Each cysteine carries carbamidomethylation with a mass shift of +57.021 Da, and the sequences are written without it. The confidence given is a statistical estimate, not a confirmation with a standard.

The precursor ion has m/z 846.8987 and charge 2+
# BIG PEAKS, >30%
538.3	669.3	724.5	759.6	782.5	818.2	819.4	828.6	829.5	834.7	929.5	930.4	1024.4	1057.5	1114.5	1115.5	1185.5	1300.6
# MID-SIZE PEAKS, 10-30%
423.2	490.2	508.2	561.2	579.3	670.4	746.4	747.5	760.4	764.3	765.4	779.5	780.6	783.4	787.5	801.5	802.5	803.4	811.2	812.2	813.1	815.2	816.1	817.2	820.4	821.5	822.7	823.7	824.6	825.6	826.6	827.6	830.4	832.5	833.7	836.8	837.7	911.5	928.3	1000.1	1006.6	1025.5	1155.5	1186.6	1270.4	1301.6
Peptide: SSAFDAGQFIMDYLK (near certain)
Elemental formula: C77H113N17O24S
Monoisotopic mass: 1691.7865 Da
Error: -2.2 ppm
Backbone bonds with an ion: 10 of 14
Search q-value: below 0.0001
Annotation:
| m/z | ion |
|---|---|
| 423.2 | y3 +YLK |
| 538.3 | y4 +D |
| 669.3 | y5 +M |
| 782.5 | y6 +I |
| 929.5 | y7 +F |
| 1057.5 | y8 +Q |
| 1114.5 | y9 +G |
| 1185.5 | y10 +A |
| 1300.6 | y11 +D |
| 724.5 | y12^2 +F |
| 508.2 | b5 |
| 579.3 | b6 +A |
| 764.3 | b8 +GQ |
| 1024.4 | b10 +FI |
| 1155.5 | b11 +M |
| 1270.4 | b12 +D |
| 490.2 | b5-18 |
| 561.2 | b6-18 |
| 911.5 | y7-18 or b9 |
| 670.4 | y5 isotope |
| 783.4 | y6 isotope |
| 930.4 | y7 isotope |
| 1025.5 | b10 isotope |
| 1115.5 | y9 isotope |
| 1186.6 | y10 isotope |
| 1301.6 | y11 isotope |

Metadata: Digestion was done with trypsin. Acquired on LTQ Orbitrap Velos. MS2 resolution: low (0.5 m/z tolerance).